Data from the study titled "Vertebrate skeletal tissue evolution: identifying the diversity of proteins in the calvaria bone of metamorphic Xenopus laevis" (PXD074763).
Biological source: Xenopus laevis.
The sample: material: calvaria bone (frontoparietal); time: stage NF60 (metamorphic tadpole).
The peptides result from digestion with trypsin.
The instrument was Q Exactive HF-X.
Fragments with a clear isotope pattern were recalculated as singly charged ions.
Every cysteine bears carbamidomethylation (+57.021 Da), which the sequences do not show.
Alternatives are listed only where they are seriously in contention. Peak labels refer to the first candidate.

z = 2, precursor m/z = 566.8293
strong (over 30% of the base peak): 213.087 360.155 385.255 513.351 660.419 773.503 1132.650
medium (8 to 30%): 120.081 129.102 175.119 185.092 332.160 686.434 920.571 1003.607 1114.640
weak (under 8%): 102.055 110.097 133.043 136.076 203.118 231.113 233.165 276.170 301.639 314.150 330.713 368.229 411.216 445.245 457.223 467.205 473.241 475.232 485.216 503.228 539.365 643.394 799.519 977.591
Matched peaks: immonium E 102.055, immonium F 120.081, y1 175.119, a2 185.092, b2 213.087, internal FK 276.170, y5++ 330.713, a3 332.160, b3 360.155, y3-NH3 368.229, y3 385.255, a4 445.245, b4 473.241, y4 513.351, y5-NH3 643.394, y5 660.419, y6 773.503, y7 920.571, y8 977.591, precursor 1132.650
Possible sequences:
1. [Delta:H(2)C(2)]-EGFIFKPLR (confidence 0.90)
Calculated monoisotopic mass: 1131.6441 Da
Error: -0.0 ppm
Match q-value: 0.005